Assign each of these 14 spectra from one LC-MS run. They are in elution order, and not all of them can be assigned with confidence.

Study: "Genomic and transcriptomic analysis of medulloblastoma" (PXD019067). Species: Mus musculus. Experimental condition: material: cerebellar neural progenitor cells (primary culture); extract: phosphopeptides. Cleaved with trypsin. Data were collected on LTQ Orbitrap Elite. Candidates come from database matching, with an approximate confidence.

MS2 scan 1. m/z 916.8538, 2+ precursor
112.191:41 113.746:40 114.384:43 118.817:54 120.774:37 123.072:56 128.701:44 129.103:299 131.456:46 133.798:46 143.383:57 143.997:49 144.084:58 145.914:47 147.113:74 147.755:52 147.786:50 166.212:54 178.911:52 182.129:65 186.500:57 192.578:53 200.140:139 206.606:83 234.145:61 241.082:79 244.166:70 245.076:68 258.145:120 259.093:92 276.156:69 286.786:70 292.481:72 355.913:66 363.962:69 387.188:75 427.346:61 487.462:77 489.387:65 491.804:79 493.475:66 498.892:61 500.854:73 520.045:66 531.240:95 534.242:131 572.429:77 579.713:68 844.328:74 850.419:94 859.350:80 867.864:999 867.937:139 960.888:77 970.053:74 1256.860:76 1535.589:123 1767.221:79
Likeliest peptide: KASEDES(ph)DLEDEEEK [fairly high, 85%]; or something else [very low, 15%]
Calculated monoisotopic mass: 1831.6884 Da
Matched intensity: 43%
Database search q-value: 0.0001
Source protein: DNA replication licensing factor MCM3 (Mcm3, P25206)
Species: Mus musculus
Order taken from the database: K1-A2, S3-D5, E6-D11
Peak annotations:
112.191 41 ?
113.746 40 ?
114.384 43 ?
118.817 54 ?
120.774 37 ?
123.072 56 ?
128.701 44 ?
129.103 299 y1-H2O
131.456 46 ?
133.798 46 ?
143.383 57 ?
143.997 49 ?
144.084 58 ?
145.914 47 ?
147.113 74 y1
147.755 52 ?
147.786 50 ?
166.212 54 ?
178.911 52 ?
182.129 65 b2-H2O
186.500 57 ?
192.578 53 ?
200.140 139 b2
206.606 83 ?
234.145 61 ?
241.082 79 ?
244.166 70 ?
245.076 68 ?
258.145 120 y2-H2O
259.093 92 ?
276.156 69 y2
286.786 70 ?
292.481 72 ?
355.913 66 ?
363.962 69 ?
387.188 75 y3-H2O
427.346 61 ?
487.462 77 ?
489.387 65 ?
491.804 79 ?
493.475 66 ?
498.892 61 ?
500.854 73 ?
520.045 66 ?
531.240 95 b5
534.242 131 y4
572.429 77 ?
579.713 68 ?
844.328 74 b8-H3PO4
850.419 94 ?
859.350 80 ?
867.864 999 p-H3PO4++
867.937 139 ?
960.888 77 ?
970.053 74 ?
1256.860 76 ?
1535.589 123 y13-H3PO4
1767.221 79 ?

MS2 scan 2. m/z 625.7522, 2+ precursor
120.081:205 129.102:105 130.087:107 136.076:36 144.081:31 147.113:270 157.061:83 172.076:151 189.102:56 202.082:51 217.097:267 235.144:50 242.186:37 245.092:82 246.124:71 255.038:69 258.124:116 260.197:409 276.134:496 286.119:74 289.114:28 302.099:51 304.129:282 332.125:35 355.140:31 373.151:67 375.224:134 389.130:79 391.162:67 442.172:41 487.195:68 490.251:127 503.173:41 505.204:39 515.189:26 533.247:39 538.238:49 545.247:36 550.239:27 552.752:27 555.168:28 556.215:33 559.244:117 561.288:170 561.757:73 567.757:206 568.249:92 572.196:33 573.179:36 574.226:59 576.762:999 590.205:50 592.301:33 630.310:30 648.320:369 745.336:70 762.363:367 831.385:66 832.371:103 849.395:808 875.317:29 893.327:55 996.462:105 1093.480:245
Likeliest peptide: SS(ph)FSNSADDIK [fairly high, 95%]
Calculated monoisotopic mass: 1249.4864 Da
Matched intensity: 65%
Source protein: Chromobox protein homolog 5 (Cbx5, Q61686)
Species: Mus musculus
Order taken from the database: S1-S2
Peak annotations:
120.081 205 imm. F
129.102 105 y1-H2O
130.087 107 y1-NH3
136.076 36 ?
144.081 31 ?
147.113 270 y1
157.061 83 b2-H3PO4
172.076 151 ?
189.102 56 ?
202.082 51 int. SN
217.097 267 ?
235.144 50 ?
242.186 37 y2-H2O
245.092 82 ?
246.124 71 ?
255.038 69 b2
258.124 116 ?
260.197 409 y2
276.134 496 ?
286.119 74 ?
289.114 28 int. SNS
302.099 51 int. ADD
304.129 282 b3-H3PO4
332.125 35 ?
355.140 31 ?
373.151 67 ?
375.224 134 y3
389.130 79 int. SADD
391.162 67 b4-H3PO4
442.172 41 ?
487.195 68 ?
490.251 127 y4
503.173 41 ?
505.204 39 b5-H3PO4
515.189 26 ?
533.247 39 y10-H3PO4++
538.238 49 ?
545.247 36 ?
550.239 27 ?
552.752 27 ?
555.168 28 ?
556.215 33 ?
559.244 117 ?
561.288 170 y5
561.757 73 ?
567.757 206 ?
568.249 92 ?
572.196 33 ?
573.179 36 ?
574.226 59 ?
576.762 999 p-H3PO4++
590.205 50 ?
592.301 33 ?
630.310 30 y6-H2O
648.320 369 y6
745.336 70 y7-NH3
762.363 367 y7
831.385 66 y8-H2O
832.371 103 y8-NH3
849.395 808 y8
875.317 29 ?
893.327 55 b9-H3PO4
996.462 105 y9
1093.480 245 ?

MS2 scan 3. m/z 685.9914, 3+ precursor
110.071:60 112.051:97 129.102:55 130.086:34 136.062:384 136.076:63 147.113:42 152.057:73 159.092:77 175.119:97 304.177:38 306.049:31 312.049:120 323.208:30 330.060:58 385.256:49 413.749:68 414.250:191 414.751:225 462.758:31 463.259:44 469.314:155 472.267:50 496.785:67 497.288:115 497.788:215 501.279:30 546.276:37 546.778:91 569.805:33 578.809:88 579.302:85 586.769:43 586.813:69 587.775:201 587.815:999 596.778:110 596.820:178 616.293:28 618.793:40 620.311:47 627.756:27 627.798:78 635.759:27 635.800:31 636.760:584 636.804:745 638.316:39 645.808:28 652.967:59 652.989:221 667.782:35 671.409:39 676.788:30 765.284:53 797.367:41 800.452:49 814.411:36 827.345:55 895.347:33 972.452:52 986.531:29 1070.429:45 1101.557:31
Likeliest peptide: RFS(ph)VQEQDWETTPPKK [fairly high, 90%]
Calculated monoisotopic mass: 2054.9463 Da
Matched intensity: 11%
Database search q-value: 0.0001
Source protein: Ribosomal RNA small subunit methyltransferase NEP1 (Emg1, O35130)
Species: Mus musculus
Order taken from the database: R1-F2, S3-E6, P13-K15
Peak annotations:
110.071 60 ?
112.051 97 ?
129.102 55 y1-H2O
130.086 34 y1-NH3
136.062 384 ?
136.076 63 ?
147.113 42 y1
152.057 73 ?
159.092 77 imm. W
175.119 97 ?
304.177 38 b2
306.049 31 ?
312.049 120 ?
323.208 30 ?
330.060 58 ?
385.256 49 ?
413.749 68 ?
414.250 191 ?
414.751 225 ?
462.758 31 ?
463.259 44 ?
469.314 155 y4
472.267 50 b4-H3PO4
496.785 67 ?
497.288 115 ?
497.788 215 ?
501.279 30 ?
546.276 37 ?
546.778 91 ?
569.805 33 ?
578.809 88 ?
579.302 85 ?
586.769 43 ?
586.813 69 ?
587.775 201 ?
587.815 999 ?
596.778 110 ?
596.820 178 ?
616.293 28 ?
618.793 40 ?
620.311 47 ?
627.756 27 ?
627.798 78 ?
635.759 27 ?
635.800 31 ?
636.760 584 ?
636.804 745 ?
638.316 39 ?
645.808 28 ?
652.967 59 ?
652.989 221 ?
667.782 35 ?
671.409 39 y6
676.788 30 ?
765.284 53 ?
797.367 41 ?
800.452 49 y7
814.411 36 ?
827.345 55 b6
895.347 33 ?
972.452 52 b8-H3PO4
986.531 29 y8
1070.429 45 b8
1101.557 31 y9

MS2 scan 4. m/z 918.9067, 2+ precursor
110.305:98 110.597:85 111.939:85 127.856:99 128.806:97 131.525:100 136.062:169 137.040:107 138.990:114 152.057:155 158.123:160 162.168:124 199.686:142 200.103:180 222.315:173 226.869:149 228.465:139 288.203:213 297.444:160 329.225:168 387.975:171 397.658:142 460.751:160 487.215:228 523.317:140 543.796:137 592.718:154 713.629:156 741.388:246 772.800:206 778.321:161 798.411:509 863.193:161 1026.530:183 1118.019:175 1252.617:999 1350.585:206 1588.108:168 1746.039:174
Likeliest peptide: ADAQTPEEVGPSEAS(ph)LR [medium, 65%]; or ADAQTPEEVGPS(ph)EASLR [very low, 25%]
The doubt is over which residue is modified.
Source protein: Vacuolar ATPase assembly protein VMA22 (Vma22, Q8VE99)
Species: Mus musculus
Peak annotations (top candidate):
110.305 98 ?
110.597 85 ?
111.939 85 ?
127.856 99 ?
128.806 97 ?
131.525 100 ?
136.062 169 ?
137.040 107 ?
138.990 114 ?
152.057 155 ?
158.123 160 ?
162.168 124 ?
199.686 142 ?
200.103 180 ?
222.315 173 ?
226.869 149 ?
228.465 139 ?
288.203 213 y2
297.444 160 ?
329.225 168 ?
387.975 171 ?
397.658 142 ?
460.751 160 ?
487.215 228 b5
523.317 140 ?
543.796 137 ?
592.718 154 ?
713.629 156 ?
741.388 246 y7-H3PO4
772.800 206 ?
778.321 161 ?
798.411 509 y8-H3PO4
863.193 161 ?
1026.530 183 y10-H3PO4
1118.019 175 ?
1252.617 999 y12-H3PO4
1350.585 206 y12
1588.108 168 ?
1746.039 174 ?

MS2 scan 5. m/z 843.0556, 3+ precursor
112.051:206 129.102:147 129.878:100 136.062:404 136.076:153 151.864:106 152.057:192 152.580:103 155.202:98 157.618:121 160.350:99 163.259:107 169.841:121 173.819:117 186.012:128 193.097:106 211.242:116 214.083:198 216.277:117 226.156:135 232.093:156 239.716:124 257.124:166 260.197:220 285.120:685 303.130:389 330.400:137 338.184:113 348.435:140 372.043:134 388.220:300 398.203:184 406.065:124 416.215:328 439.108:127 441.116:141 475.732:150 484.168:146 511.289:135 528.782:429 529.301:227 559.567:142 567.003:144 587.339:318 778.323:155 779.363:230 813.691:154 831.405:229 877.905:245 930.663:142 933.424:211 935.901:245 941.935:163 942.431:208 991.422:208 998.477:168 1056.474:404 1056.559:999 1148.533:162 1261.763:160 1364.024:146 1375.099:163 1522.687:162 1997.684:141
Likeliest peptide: SGSALLQSQSS(ph)TEDPKDEPTELK [very low, 35%]; or SGSALLQSQS(ph)STEDPKDEPTELK [very low, 30%]; or SGSALLQSQSST(ph)EDPKDEPTELK [very low, 20%]; or something else [very low, 15%]
The doubt is over which residue is modified.
Source protein: E3 ubiquitin-protein ligase BRE1A (Rnf20, Q5DTM8)
Species: Mus musculus
Peak annotations (top candidate):
112.051 206 ?
129.102 147 y1-H2O
129.878 100 ?
136.062 404 ?
136.076 153 ?
151.864 106 ?
152.057 192 ?
152.580 103 ?
155.202 98 ?
157.618 121 ?
160.350 99 ?
163.259 107 ?
169.841 121 ?
173.819 117 ?
186.012 128 ?
193.097 106 ?
211.242 116 ?
214.083 198 b3-H2O
216.277 117 ?
226.156 135 int. PK
232.093 156 b3
239.716 124 ?
257.124 166 ?
260.197 220 y2
285.120 685 b4-H2O
303.130 389 b4
330.400 137 ?
338.184 113 ?
348.435 140 ?
372.043 134 ?
388.220 300 a5
398.203 184 b5-H2O
406.065 124 ?
416.215 328 b5
439.108 127 ?
441.116 141 ?
475.732 150 ?
484.168 146 ?
511.289 135 b6-H2O
528.782 429 y9++
529.301 227 b6
559.567 142 ?
567.003 144 ?
587.339 318 y5
778.323 155 ?
779.363 230 y14-H3PO4++
813.691 154 ?
831.405 229 y7
877.905 245 ?
930.663 142 ?
933.424 211 ?
935.901 245 y16++
941.935 163 ?
942.431 208 ?
991.422 208 y17-NH3++
998.477 168 ?
1056.474 404 y18++
1056.559 999 y9
1148.533 162 y20++
1261.763 160 ?
1364.024 146 ?
1375.099 163 ?
1522.687 162 ?
1997.684 141 ?

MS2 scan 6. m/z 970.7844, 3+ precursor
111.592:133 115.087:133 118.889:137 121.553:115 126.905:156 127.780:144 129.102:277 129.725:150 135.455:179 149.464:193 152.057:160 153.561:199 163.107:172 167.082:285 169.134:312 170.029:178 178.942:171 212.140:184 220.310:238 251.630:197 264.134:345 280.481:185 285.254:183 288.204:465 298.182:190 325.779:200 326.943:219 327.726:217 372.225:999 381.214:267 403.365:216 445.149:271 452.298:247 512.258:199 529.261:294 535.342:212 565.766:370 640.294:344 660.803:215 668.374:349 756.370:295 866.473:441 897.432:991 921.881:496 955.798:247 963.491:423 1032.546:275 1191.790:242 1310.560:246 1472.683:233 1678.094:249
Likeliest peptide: AAEEKEPAAPAS(ph)PAPSPVPS(ph)PTPAQPQK [low, 40%]; or AAEEKEPAAPASPAPS(ph)PVPS(ph)PTPAQPQK [very low, 20%]; or something else [low, 40%]
The doubt is over which residue is modified.
Peak annotations (top candidate):
111.592 133 ?
115.087 133 a2
118.889 137 ?
121.553 115 ?
126.905 156 ?
127.780 144 ?
129.102 277 y1-H2O
129.725 150 ?
135.455 179 ?
149.464 193 ?
152.057 160 ?
153.561 199 ?
163.107 172 ?
167.082 285 ?
169.134 312 ?
170.029 178 ?
178.942 171 ?
212.140 184 ?
220.310 238 ?
251.630 197 ?
264.134 345 ?
280.481 185 ?
285.254 183 ?
288.204 465 ?
298.182 190 ?
325.779 200 ?
326.943 219 ?
327.726 217 ?
372.225 999 y3
381.214 267 int. PSPV
403.365 216 ?
445.149 271 ?
452.298 247 ?
512.258 199 ?
529.261 294 b5
535.342 212 ?
565.766 370 y10++
640.294 344 b6-H2O
660.803 215 ?
668.374 349 y6
756.370 295 ?
866.473 441 y8
897.432 991 b9
921.881 496 ?
955.798 247 ?
963.491 423 ?
1032.546 275 y10-H3PO4
1191.790 242 ?
1310.560 246 ?
1472.683 233 ?
1678.094 249 ?

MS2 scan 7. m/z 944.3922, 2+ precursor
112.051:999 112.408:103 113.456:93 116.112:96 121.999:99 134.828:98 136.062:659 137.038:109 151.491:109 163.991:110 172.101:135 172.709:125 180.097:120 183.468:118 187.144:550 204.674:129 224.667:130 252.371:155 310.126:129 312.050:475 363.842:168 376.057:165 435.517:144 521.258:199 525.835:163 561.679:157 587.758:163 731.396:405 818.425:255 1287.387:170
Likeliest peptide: T(ph)IADSEEEDSPLSDTAK [very low, 30%]; or TIADS(ph)EEEDSPLSDTAK [very low, 25%]; or TIADSEEEDS(ph)PLSDTAK [very low, 5%]; or something else [low, 40%]
The doubt is over which residue is modified.
Peak annotations (top candidate):
112.051 999 ?
112.408 103 ?
113.456 93 ?
116.112 96 ?
121.999 99 ?
134.828 98 ?
136.062 659 ?
137.038 109 ?
151.491 109 ?
163.991 110 ?
172.101 135 ?
172.709 125 ?
180.097 120 ?
183.468 118 ?
187.144 550 ?
204.674 129 ?
224.667 130 ?
252.371 155 ?
310.126 129 ?
312.050 475 ?
363.842 168 ?
376.057 165 ?
435.517 144 ?
521.258 199 y5
525.835 163 ?
561.679 157 ?
587.758 163 y11-NH3++
731.396 405 y7
818.425 255 y8
1287.387 170 ?

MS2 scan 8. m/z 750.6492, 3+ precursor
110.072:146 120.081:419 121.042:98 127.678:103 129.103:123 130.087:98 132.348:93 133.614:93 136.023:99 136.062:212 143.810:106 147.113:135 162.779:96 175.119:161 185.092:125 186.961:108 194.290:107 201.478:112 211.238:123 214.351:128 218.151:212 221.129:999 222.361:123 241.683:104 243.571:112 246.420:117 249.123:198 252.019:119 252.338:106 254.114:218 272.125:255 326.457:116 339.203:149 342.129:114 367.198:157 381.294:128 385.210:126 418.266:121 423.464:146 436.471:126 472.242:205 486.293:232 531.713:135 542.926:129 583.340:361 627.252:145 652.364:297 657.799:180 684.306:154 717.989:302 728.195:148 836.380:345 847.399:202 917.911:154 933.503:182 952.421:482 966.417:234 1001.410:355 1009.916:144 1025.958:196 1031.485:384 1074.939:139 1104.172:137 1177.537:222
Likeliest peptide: TFS(ph)YDEIHGQDSGAEDSIAK [fairly high, 85%]; or something else [very low, 15%]
Calculated monoisotopic mass: 2248.9162 Da
Matched intensity: 41%
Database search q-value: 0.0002
Source protein: Chromosome-associated kinesin KIF4 (Kif4, P33174)
Species: Mus musculus
Order taken from the database: D5-I7, G9-D16, S17-I18
Peak annotations:
110.072 146 imm. H
120.081 419 imm. F
121.042 98 ?
127.678 103 ?
129.103 123 y1-H2O
130.087 98 y1-NH3
132.348 93 ?
133.614 93 ?
136.023 99 ?
136.062 212 ?
143.810 106 ?
147.113 135 y1
162.779 96 ?
175.119 161 ?
185.092 125 ?
186.961 108 ?
194.290 107 ?
201.478 112 ?
211.238 123 ?
214.351 128 ?
218.151 212 y2
221.129 999 a2
222.361 123 ?
241.683 104 ?
243.571 112 ?
246.420 117 ?
249.123 198 b2
252.019 119 ?
252.338 106 ?
254.114 218 ?
272.125 255 ?
326.457 116 ?
339.203 149 ?
342.129 114 ?
367.198 157 ?
381.294 128 ?
385.210 126 ?
418.266 121 y4
423.464 146 ?
436.471 126 ?
472.242 205 ?
486.293 232 ?
531.713 135 ?
542.926 129 ?
583.340 361 ?
627.252 145 ?
652.364 297 ?
657.799 180 y13++
684.306 154 ?
717.989 302 p-H3PO4+++
728.195 148 ?
836.380 345 y16++
847.399 202 ?
917.911 154 y17++
933.503 182 ?
952.421 482 y18-H3PO4++
966.417 234 ?
1001.410 355 y18++
1009.916 144 ?
1025.958 196 y19-H3PO4++
1031.485 384 ?
1074.939 139 y19++
1104.172 137 ?
1177.537 222 y12

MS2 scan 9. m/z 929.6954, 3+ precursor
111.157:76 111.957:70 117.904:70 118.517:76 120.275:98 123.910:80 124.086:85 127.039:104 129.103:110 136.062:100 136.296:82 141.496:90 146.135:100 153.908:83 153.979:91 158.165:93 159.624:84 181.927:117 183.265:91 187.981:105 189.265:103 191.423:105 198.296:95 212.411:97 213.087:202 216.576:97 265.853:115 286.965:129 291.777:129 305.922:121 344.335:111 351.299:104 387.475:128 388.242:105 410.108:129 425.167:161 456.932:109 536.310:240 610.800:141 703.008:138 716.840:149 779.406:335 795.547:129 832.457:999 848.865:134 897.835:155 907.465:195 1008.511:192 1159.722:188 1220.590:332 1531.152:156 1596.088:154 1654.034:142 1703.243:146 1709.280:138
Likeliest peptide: S(ph)C(cam)EEESDPEPDPDPDTQAEAYVAR [low, 45%]; or SC(cam)EEES(ph)DPEPDPDPDTQAEAYVAR [very low, 15%]; or something else [low, 40%]
The doubt is over which residue is modified.
Peak annotations (top candidate):
111.157 76 ?
111.957 70 ?
117.904 70 ?
118.517 76 ?
120.275 98 ?
123.910 80 ?
124.086 85 ?
127.039 104 ?
129.103 110 ?
136.062 100 ?
136.296 82 ?
141.496 90 ?
146.135 100 ?
153.908 83 ?
153.979 91 ?
158.165 93 ?
159.624 84 ?
181.927 117 ?
183.265 91 ?
187.981 105 ?
189.265 103 ?
191.423 105 ?
198.296 95 ?
212.411 97 ?
213.087 202 ?
216.576 97 ?
265.853 115 ?
286.965 129 ?
291.777 129 ?
305.922 121 ?
344.335 111 ?
351.299 104 ?
387.475 128 ?
388.242 105 ?
410.108 129 ?
425.167 161 ?
456.932 109 ?
536.310 240 ?
610.800 141 y11++
703.008 138 ?
716.840 149 y13++
779.406 335 y7
795.547 129 ?
832.457 999 ?
848.865 134 ?
897.835 155 ?
907.465 195 y8
1008.511 192 y9
1159.722 188 ?
1220.590 332 y11
1531.152 156 ?
1596.088 154 ?
1654.034 142 ?
1703.243 146 ?
1709.280 138 ?

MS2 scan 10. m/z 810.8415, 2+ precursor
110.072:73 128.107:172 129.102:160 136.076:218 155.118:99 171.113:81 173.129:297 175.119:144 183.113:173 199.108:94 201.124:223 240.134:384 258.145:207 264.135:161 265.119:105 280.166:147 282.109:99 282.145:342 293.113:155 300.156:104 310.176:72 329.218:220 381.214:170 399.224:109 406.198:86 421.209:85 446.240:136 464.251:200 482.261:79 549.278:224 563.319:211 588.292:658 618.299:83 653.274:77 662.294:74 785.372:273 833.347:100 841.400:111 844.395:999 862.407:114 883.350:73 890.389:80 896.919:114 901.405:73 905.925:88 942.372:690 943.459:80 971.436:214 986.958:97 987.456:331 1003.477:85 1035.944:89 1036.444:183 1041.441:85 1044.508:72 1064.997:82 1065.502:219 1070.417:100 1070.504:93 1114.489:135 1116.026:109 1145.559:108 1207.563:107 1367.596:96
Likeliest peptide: S(ph)LPTTVPES(ph)PNYR [fairly high, 90%]; or SLPT(ph)TVPES(ph)PNYR [very low, 5%]
The doubt is over which residue is modified.
Calculated monoisotopic mass: 1619.6634 Da
Matched intensity: 36%
Source protein: La-related protein 1 (Larp1, Q6ZQ58)
Species: Mus musculus
Order taken from the database: S1-T5, P7-S9, P10-Y12
Peak annotations (top candidate):
110.072 73 ?
128.107 172 ?
129.102 160 ?
136.076 218 imm. Y
155.118 99 ?
171.113 81 ?
173.129 297 ?
175.119 144 y1
183.113 173 b2-H3PO4
199.108 94 ?
201.124 223 ?
240.134 384 ?
258.145 207 ?
264.135 161 ?
265.119 105 ?
280.166 147 b3-H3PO4
282.109 99 ?
282.145 342 int. PTT-H2O
293.113 155 ?
300.156 104 int. PTT
310.176 72 ?
329.218 220 ?
381.214 170 b4-H3PO4
399.224 109 int. PTTV
406.198 86 ?
421.209 85 ?
446.240 136 ?
464.251 200 ?
482.261 79 b5-H3PO4
549.278 224 y4
563.319 211 ?
588.292 658 ?
618.299 83 y5-H3PO4
653.274 77 ?
662.294 74 y11-NH3++
785.372 273 ?
833.347 100 ?
841.400 111 ?
844.395 999 y7-H3PO4
862.407 114 ?
883.350 73 ?
890.389 80 ?
896.919 114 ?
901.405 73 ?
905.925 88 ?
942.372 690 y7
943.459 80 y8-H3PO4
971.436 214 ?
986.958 97 ?
987.456 331 ?
1003.477 85 ?
1035.944 89 ?
1036.444 183 ?
1041.441 85 y8
1044.508 72 y9-H3PO4
1064.997 82 ?
1065.502 219 ?
1070.417 100 ?
1070.504 93 ?
1114.489 135 ?
1116.026 109 ?
1145.559 108 y10-H3PO4
1207.563 107 ?
1367.596 96 ?

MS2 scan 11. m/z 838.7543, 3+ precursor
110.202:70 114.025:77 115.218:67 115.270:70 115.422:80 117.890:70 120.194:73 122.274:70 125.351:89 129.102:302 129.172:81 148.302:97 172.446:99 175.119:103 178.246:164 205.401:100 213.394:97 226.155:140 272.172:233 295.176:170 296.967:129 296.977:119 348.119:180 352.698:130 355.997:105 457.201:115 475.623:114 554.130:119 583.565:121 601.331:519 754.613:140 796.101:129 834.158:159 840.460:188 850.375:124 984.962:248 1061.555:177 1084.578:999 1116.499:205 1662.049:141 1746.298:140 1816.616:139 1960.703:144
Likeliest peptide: KPS(ph)PAESPELWKPFPAIASEPR [fairly high, 85%]; or something else [very low, 15%]
Calculated monoisotopic mass: 2513.2356 Da
Matched intensity: 32%
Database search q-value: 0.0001
Source protein: Chromosome alignment-maintaining phosphoprotein 1 (Champ1, Q8K327)
Species: Mus musculus
Order taken from the database: K1-P2, P4-L10, W11-K12, P13-F14, P15-E20
Peak annotations:
110.202 70 ?
114.025 77 ?
115.218 67 ?
115.270 70 ?
115.422 80 ?
117.890 70 ?
120.194 73 ?
122.274 70 ?
125.351 89 ?
129.102 302 ?
129.172 81 ?
148.302 97 ?
172.446 99 ?
175.119 103 y1
178.246 164 ?
205.401 100 ?
213.394 97 ?
226.155 140 b2
272.172 233 y2
295.176 170 b3-H3PO4
296.967 129 ?
296.977 119 ?
348.119 180 ?
352.698 130 ?
355.997 105 ?
457.201 115 ?
475.623 114 ?
554.130 119 ?
583.565 121 ?
601.331 519 ?
754.613 140 ?
796.101 129 ?
834.158 159 ?
840.460 188 y8
850.375 124 ?
984.962 248 ?
1061.555 177 y19++
1084.578 999 y10
1116.499 205 b10
1662.049 141 ?
1746.298 140 ?
1816.616 139 ?
1960.703 144 ?

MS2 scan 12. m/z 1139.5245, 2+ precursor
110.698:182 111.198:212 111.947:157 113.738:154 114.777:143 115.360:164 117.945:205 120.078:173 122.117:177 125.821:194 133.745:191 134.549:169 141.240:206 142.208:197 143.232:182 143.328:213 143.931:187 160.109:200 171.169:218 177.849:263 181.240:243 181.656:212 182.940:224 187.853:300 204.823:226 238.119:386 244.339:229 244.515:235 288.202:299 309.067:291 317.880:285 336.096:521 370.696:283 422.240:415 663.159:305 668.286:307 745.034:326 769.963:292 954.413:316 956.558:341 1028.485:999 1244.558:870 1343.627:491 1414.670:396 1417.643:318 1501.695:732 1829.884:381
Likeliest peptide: S(ph)PALASVASAVSEPEPQC(cam)ELR [fairly high, 90%]
Calculated monoisotopic mass: 2277.0348 Da
Matched intensity: 39%
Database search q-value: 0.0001
Source protein: Family with sequence similarity 8, member A1 (Fam8a1, Q3URQ4)
Species: Mus musculus
Order taken from the database: S1-A3, A5-A8, S12-E13, P14-E19, L20-R21
Peak annotations:
110.698 182 ?
111.198 212 ?
111.947 157 ?
113.738 154 ?
114.777 143 ?
115.360 164 ?
117.945 205 ?
120.078 173 ?
122.117 177 ?
125.821 194 ?
133.745 191 ?
134.549 169 ?
141.240 206 ?
142.208 197 ?
143.232 182 ?
143.328 213 ?
143.931 187 ?
160.109 200 ?
171.169 218 ?
177.849 263 ?
181.240 243 ?
181.656 212 ?
182.940 224 ?
187.853 300 ?
204.823 226 ?
238.119 386 b3-H3PO4
244.339 229 ?
244.515 235 ?
288.202 299 y2
309.067 291 ?
317.880 285 ?
336.096 521 b3
370.696 283 ?
422.240 415 b5-H3PO4
663.159 305 ?
668.286 307 ?
745.034 326 ?
769.963 292 ?
954.413 316 ?
956.558 341 ?
1028.485 999 y8
1244.558 870 y10
1343.627 491 y11
1414.670 396 y12
1417.643 318 ?
1501.695 732 y13
1829.884 381 y17

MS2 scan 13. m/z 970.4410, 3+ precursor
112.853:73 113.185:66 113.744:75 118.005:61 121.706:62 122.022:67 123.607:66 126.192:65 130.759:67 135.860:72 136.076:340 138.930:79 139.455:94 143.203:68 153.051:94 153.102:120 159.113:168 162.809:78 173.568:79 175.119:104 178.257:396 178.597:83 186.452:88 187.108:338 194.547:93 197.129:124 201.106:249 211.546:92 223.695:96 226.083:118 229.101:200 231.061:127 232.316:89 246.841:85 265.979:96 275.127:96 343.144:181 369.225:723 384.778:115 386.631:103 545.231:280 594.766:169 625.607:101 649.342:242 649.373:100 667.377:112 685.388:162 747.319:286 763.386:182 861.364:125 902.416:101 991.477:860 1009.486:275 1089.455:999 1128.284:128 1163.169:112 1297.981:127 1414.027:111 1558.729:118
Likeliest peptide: SVLTAGGVSGEELDENYVPMNPNS(ph)PPR [fairly high, 90%]
Calculated monoisotopic mass: 2908.2950 Da
Matched intensity: 60%
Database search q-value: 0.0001
Source protein: GRB2-associated-binding protein 1 (Gab1, Q9QYY0)
Species: Mus musculus
Order taken from the database: S1-V2, L3-V8, S9-N16, P19-M20, P22-S24
Peak annotations:
112.853 73 ?
113.185 66 ?
113.744 75 ?
118.005 61 ?
121.706 62 ?
122.022 67 ?
123.607 66 ?
126.192 65 ?
130.759 67 ?
135.860 72 ?
136.076 340 imm. Y
138.930 79 ?
139.455 94 ?
143.203 68 ?
153.051 94 ?
153.102 120 ?
159.113 168 a2
162.809 78 ?
173.568 79 ?
175.119 104 y1
178.257 396 ?
178.597 83 ?
186.452 88 ?
187.108 338 b2
194.547 93 ?
197.129 124 int. VP
201.106 249 int. PM-CO
211.546 92 ?
223.695 96 ?
226.083 118 ?
229.101 200 int. PM
231.061 127 ?
232.316 89 ?
246.841 85 ?
265.979 96 ?
275.127 96 ?
343.144 181 int. PMN
369.225 723 y3
384.778 115 ?
386.631 103 ?
545.231 280 y9++
594.766 169 y10++
625.607 101 ?
649.342 242 y6-H3PO4
649.373 100 ?
667.377 112 b8-H2O
685.388 162 b8
747.319 286 y6
763.386 182 y7-H3PO4
861.364 125 y7
902.416 101 ?
991.477 860 y9-H3PO4
1009.486 275 ?
1089.455 999 y9
1128.284 128 ?
1163.169 112 ?
1297.981 127 ?
1414.027 111 ?
1558.729 118 b16

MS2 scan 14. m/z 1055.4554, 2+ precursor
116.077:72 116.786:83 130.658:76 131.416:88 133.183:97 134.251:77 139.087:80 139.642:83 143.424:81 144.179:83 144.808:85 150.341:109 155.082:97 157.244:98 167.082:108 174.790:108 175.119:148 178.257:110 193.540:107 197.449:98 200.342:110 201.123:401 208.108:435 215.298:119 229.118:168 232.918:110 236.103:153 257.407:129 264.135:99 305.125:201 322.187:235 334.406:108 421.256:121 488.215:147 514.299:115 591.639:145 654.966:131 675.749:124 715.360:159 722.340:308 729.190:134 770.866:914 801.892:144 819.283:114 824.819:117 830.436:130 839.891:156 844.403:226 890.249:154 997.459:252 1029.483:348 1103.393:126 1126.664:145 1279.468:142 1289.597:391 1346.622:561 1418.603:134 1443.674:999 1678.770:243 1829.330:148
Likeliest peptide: DLSSS(ph)PPGPYGQEMYVFR [low, 60%]; or DLSS(ph)SPPGPYGQEMYVFR [very low, 25%]; or DLS(ph)SSPPGPYGQEMYVFR [very low, 15%]
The doubt is over which residue is modified.
Source protein: 5'-AMP-activated protein kinase subunit beta-2 (Prkab2, Q6PAM0)
Species: Mus musculus
Peak annotations (top candidate):
116.077 72 ?
116.786 83 ?
130.658 76 ?
131.416 88 ?
133.183 97 ?
134.251 77 ?
139.087 80 ?
139.642 83 ?
143.424 81 ?
144.179 83 ?
144.808 85 ?
150.341 109 ?
155.082 97 int. PG
157.244 98 ?
167.082 108 ?
174.790 108 ?
175.119 148 y1
178.257 110 ?
193.540 107 ?
197.449 98 ?
200.342 110 ?
201.123 401 a2
208.108 435 ?
215.298 119 ?
229.118 168 b2
232.918 110 ?
236.103 153 ?
257.407 129 ?
264.135 99 ?
305.125 201 ?
322.187 235 y2
334.406 108 ?
421.256 121 y3
488.215 147 ?
514.299 115 ?
591.639 145 ?
654.966 131 ?
675.749 124 ?
715.360 159 y5
722.340 308 y12++
729.190 134 ?
770.866 914 y13++
801.892 144 ?
819.283 114 ?
824.819 117 ?
830.436 130 ?
839.891 156 ?
844.403 226 y6
890.249 154 ?
997.459 252 ?
1029.483 348 y8
1103.393 126 ?
1126.664 145 ?
1279.468 142 ?
1289.597 391 y10
1346.622 561 y11
1418.603 134 ?
1443.674 999 y12
1678.770 243 ?
1829.330 148 ?